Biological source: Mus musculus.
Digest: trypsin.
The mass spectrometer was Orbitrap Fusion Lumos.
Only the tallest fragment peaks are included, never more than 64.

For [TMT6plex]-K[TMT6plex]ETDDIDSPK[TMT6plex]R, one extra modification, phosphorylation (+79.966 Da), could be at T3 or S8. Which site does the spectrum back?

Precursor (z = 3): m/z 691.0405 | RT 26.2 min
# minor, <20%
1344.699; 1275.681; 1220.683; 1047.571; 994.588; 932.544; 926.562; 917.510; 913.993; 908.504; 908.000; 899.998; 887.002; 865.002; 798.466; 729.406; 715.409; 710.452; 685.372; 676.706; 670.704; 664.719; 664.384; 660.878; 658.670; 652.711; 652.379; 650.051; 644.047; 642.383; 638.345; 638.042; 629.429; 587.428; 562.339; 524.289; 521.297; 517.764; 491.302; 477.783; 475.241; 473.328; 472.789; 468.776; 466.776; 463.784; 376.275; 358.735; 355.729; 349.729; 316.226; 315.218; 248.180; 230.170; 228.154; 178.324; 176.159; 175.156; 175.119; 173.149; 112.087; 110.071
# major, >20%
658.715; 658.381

Modification site S8, peptide [TMT6plex]-K[TMT6plex]ETDDIDS[Phospho]PK[TMT6plex]R. Placement on S8 fits b5++ at 524.289, b5 at 1047.571 and b7 at 1275.681; placement on T3 does not.

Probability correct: 99%
Peaks accounted for:
  112.09 imm. R-NH3
  175.12 y1
  230.17 intact tag
  315.22 y3++
  349.73 b2-H2O++
  358.74 b2++
  463.78 y6-H3PO4++
  466.78 b4++
  521.30 y7-H3PO4++
  524.29 b5++
  587.43 b1
  629.43 y3
  638.35 b7++
  658.38 p-H3PO4+++
  926.56 y6-H3PO4
  932.54 b4
  1047.57 b5
  1275.68 b7
  1344.70 b8-H3PO4